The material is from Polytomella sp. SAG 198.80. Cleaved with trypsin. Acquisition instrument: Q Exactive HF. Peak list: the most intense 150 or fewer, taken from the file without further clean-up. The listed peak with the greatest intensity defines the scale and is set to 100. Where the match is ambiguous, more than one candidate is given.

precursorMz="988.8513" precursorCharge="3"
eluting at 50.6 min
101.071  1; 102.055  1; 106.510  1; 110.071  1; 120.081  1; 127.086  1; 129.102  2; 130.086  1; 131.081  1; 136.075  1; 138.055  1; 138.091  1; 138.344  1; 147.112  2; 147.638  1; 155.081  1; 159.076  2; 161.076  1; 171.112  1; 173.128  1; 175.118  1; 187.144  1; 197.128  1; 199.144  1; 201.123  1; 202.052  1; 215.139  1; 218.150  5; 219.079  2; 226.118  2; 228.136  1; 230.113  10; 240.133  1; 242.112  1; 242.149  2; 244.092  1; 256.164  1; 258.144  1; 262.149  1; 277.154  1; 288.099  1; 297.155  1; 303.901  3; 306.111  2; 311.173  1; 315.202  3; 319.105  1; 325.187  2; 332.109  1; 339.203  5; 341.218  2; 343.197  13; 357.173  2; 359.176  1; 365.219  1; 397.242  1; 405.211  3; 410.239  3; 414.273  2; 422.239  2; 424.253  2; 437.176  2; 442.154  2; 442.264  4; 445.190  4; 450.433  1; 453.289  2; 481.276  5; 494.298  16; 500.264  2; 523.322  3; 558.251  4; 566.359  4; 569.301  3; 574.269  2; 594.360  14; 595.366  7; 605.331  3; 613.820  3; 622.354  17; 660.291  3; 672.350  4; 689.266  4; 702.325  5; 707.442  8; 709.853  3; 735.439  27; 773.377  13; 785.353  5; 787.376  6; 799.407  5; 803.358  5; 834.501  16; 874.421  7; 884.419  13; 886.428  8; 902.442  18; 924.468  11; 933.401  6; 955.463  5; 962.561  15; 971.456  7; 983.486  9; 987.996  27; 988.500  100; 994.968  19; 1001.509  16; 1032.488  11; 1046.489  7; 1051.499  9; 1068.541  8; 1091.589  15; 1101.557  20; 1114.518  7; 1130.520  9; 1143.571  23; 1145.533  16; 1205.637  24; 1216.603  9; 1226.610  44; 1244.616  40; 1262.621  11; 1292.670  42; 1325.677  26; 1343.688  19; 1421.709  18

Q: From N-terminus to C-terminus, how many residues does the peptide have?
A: It has 27 residues.

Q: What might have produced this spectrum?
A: {"SAALVSDELKETVVTESNEQVLQYLAK": "99%"}

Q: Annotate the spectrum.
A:
| m/z | ion |
|---|---|
| 101.071 | immonium Q |
| 102.055 | immonium E |
| 129.102 | y1-H2O |
| 130.086 | y1-NH3 |
| 131.081 | a2 |
| 136.075 | immonium Y |
| 147.112 | y1 |
| 159.076 | b2 |
| 199.144 | int(VV) |
| 201.123 | y2-NH3 |
| 218.150 | y2 |
| 230.113 | b3 |
| 240.133 | int(KE-H2O) |
| 242.149 | int(LQ) |
| 244.092 | int(NE) |
| 256.164 | int(AAL) |
| 258.144 | int(KE) |
| 277.154 | int(YL) |
| 315.202 | a4 |
| 325.187 | b4-H2O |
| 332.109 | int(SDE) |
| 341.218 | int(QVL) |
| 343.197 | b4 |
| 357.173 | int(EQV) |
| 405.211 | int(LQY) |
| 424.253 | b5-H2O |
| 442.264 | b5 |
| 445.190 | int(SDEL) |
| 494.298 | y4 |
| 605.331 | y5-NH3 |
| 613.820 | b12-H2O++ |
| 622.354 | y5 |
| 672.350 | b13++ |
| 735.439 | y6 |
| 773.377 | b8 |
| 834.501 | y7 |
| 962.561 | y8 |
| 1091.589 | y9 |
| 1143.571 | b11 |
| 1205.637 | y10 |
| 1226.610 | b12-H2O |
| 1244.616 | b12 |
| 1292.670 | y11 |
| 1325.677 | b13-H2O |
| 1343.688 | b13 |
| 1421.709 | y12 |